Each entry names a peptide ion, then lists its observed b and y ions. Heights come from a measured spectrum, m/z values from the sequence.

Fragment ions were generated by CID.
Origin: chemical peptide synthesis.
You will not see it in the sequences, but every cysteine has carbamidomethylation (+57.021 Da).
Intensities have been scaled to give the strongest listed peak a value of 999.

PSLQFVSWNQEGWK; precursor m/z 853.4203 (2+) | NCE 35
298.176 30 b3
333.192 20 y2
390.214 80 y3
426.235 160 b4
474.222 10 y7++
517.738 10 y8++
519.256 60 y4
573.303 150 b5
640.807 20 y10++
647.315 60 y5
672.372 290 b6
704.836 20 y11++
759.404 90 b7
761.358 280 y6
804.894 20 y13++
945.483 40 b8
947.437 230 y7
1034.469 999 y8
1059.526 30 b9
1133.537 410 y9
1187.584 40 b10
1280.606 300 y10
1316.627 50 b11
1373.648 20 b12
1408.664 70 y11
1521.749 20 y12
1559.728 30 b13
1608.781 10 y13

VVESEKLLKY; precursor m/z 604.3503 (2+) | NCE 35
182.081 50 y1
199.144 250 b2
310.176 290 y2
328.187 100 b3
397.245 40 y6++
415.219 50 b4
423.260 110 y3
440.761 50 y7++
505.282 589 y8++
513.813 270 b9++
536.344 100 y4
544.261 70 b5
554.816 400 y9++
664.439 160 y5
672.356 60 b6
785.440 240 b7
793.482 90 y6
880.514 410 y7
898.524 999 b8
1009.556 749 y8
1026.619 100 b9
1108.625 20 y9

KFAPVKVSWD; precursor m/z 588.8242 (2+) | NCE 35
276.171 120 b2
320.124 100 y2
347.208 260 b3
407.156 80 y3
415.724 140 y7++
429.266 30 b8++
444.261 230 b4
451.243 20 y8++
506.225 50 y4
522.305 470 b9++
524.777 40 y9++
543.329 210 b5
634.320 140 y5
671.424 130 b6
733.388 40 y6
770.492 300 b7
830.441 999 y7
857.524 150 b8
901.478 819 y8
1043.604 70 b9
1048.546 829 y9

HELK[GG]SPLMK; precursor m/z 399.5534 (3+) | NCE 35
147.113 50 y1
244.649 90 y4++
267.109 110 b2
278.153 60 y2
288.165 30 y5++
311.669 190 b4++
355.185 350 b5++
380.193 999 b3
391.237 60 y3
409.234 20 y6++
460.253 110 b7++
465.776 30 y7++
488.290 400 y4
525.774 160 b8++
530.297 10 y8++
575.322 210 y5
622.331 10 b4
709.363 20 b5

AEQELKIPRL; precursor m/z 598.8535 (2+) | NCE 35
201.087 60 b2
313.721 20 y5++
329.146 70 b3
350.187 10 b6++
370.263 40 y6++
385.256 719 y3
434.784 20 y7++
458.188 160 b4
498.340 999 y4
533.306 190 b9++
563.335 110 y9++
571.272 310 b5
626.435 490 y5
699.367 60 b6
739.519 310 y6
812.451 330 b7
868.561 210 y7
996.620 70 y8

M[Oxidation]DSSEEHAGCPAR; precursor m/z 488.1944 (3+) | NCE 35
172.108 11 y3++
175.119 44 y1
246.156 44 y2
252.123 33 y4++
263.070 389 b2
316.153 33 y6++
343.209 366 y3
350.102 100 b3
384.682 244 y7++
416.643 111 b7++
437.134 55 b4
449.203 633 y8++
452.161 211 b8++
480.672 22 b9++
503.239 78 y4
513.725 133 y9++
557.241 821 y10++
560.261 322 y5
566.176 44 b5
600.757 999 y11++
609.214 22 b11++
631.298 289 y6
644.732 33 b12++
658.270 389 y12++
695.219 33 b6
768.357 22 y7
897.400 22 y8

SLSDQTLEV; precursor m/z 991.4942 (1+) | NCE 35
403.182 23 b4
531.241 92 b5
589.319 46 y5
632.289 195 b6
704.346 23 y6
745.373 551 b7
791.378 69 y7
874.415 999 b8

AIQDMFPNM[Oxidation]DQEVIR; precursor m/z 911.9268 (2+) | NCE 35
288.203 10 y2
387.271 20 y3
428.214 40 b4
516.314 30 y4
559.254 110 b5
632.803 20 y10++
644.373 30 y5
706.323 230 b6
759.400 30 y6
803.376 20 b7
819.866 100 y13++
1020.478 40 y8
1064.454 20 b9
1117.531 999 y9
1264.599 270 y10
1307.539 10 b11
1395.640 30 y11
1436.582 10 b12
1510.667 40 y12
1535.651 20 b13
1648.734 40 b14

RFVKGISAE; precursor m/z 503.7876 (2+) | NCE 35
148.060 118 y1
219.098 129 y2
266.174 32 b4++
294.684 43 b5++
304.177 97 b2
306.130 150 y3
351.227 86 b6++
352.203 32 y7++
394.742 129 b7++
403.245 494 b3
419.214 75 y4
430.261 387 b8++
476.235 193 y5
531.340 666 b4
588.362 150 b5
604.330 204 y6
701.446 999 b6
703.398 107 y7
788.478 129 b7
850.467 86 y8
859.515 107 b8

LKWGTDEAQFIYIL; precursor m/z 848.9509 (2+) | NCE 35
242.186 10 b2
245.186 40 y2
408.249 140 y3
428.266 20 b3
485.287 30 b4
515.254 20 b9++
521.333 30 y4
586.335 40 b5
588.788 70 b10++
645.330 70 b11++
668.402 100 y5
701.362 110 b6
726.862 999 b12++
783.404 999 b13++
792.409 120 y13++
796.460 70 y6
830.404 130 b7
867.497 20 y7
901.441 130 b8
996.540 30 y8
1029.500 220 b9
1111.567 10 y9
1176.568 190 b10
1212.615 100 y10
1269.636 20 y11
1289.652 719 b11
1452.716 300 b12
1455.715 130 y12